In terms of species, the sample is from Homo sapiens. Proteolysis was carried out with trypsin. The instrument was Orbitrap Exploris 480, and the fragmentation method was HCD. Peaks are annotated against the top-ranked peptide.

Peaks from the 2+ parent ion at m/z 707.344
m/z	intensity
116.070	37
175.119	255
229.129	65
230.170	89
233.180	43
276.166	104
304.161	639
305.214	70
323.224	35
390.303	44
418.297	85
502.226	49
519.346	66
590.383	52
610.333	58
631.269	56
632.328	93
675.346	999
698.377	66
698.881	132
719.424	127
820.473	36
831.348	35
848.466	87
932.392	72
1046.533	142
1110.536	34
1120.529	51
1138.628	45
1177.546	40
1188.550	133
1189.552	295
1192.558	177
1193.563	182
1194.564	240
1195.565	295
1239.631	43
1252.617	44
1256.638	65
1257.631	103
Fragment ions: y(1) = 175.119, y(2) = 304.161, b(1) = 418.297, b(2) = 519.346, b(3) = 590.383, b(4) = 719.424, b(5) = 848.466, b(7) = 1110.536, y(4)-CH4SO = 502.226, y(5)-CH4SO = 631.269, y(7)-CH4SO = 831.348, y(8)-CH4SO = 932.392, b(7)-CH4SO = 1046.533, a(1) = 390.303, a(5) = 820.473, precursor-CH4SO(2+) = 675.346, tag ion = 305.214
Peptide: [TMTpro]-LTAEEM[Oxidation]DER, 0.99
Formula: C51[13C]7H97N13[15N]2O23S
Matched intensity: 54%
Cleavages seen: 7 of 8
From protein: Ras GTPase-activating-like protein IQGAP1 (IQGAP1, P46940)
Order taken from the database: M6-D7